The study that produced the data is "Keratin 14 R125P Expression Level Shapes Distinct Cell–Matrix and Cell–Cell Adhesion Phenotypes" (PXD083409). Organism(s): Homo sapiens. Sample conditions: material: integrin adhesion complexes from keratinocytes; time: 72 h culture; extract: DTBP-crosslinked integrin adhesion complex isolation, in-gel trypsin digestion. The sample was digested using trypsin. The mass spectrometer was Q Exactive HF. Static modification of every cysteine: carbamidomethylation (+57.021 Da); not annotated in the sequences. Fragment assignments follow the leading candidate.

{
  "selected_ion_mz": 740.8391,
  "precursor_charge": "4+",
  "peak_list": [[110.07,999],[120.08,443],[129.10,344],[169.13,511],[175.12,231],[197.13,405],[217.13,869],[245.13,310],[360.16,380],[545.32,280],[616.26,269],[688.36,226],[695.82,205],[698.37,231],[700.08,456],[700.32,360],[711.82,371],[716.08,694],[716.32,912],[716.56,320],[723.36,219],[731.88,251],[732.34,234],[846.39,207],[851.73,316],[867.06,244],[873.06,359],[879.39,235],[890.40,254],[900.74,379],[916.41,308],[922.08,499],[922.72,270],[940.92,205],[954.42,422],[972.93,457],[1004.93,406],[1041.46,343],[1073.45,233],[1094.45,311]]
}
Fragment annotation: 545.32 = y5 | 890.40 = y8 +DDD | 1094.45 = y10 +GM[Oxidation] | 616.26 = y11^2+ +H | 954.42 = y18^2+ | 1004.93 = y19^2+ +T | 1073.45 = y20^2+ +H | 873.06 = y25^3+ | 922.08 = y26^3+ +F | 197.13 = b2 +VP | 129.10 = y1-H2O | 972.93 = y19-CH4SO^2+ | 1041.46 = y20-CH4SO^2+ | 169.13 = a2 | 360.16 = internal-PFD | 110.07 = immonium H | 120.08 = immonium F
Hits:
1. VPFDAATLHTSTAM[Oxidation]AAQHGM[Oxidation]DDDGRGQK	90%
Precursor error: +2.8 ppm; Matched intensity: 46%; Cleavages seen: 9 of 27; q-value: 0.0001; From protein: Gelsolin (GSN, Q3SX14); Residues whose order the peaks leave open: V1-P2, D4-L8, S11-Q17, G19-M20, G24-K28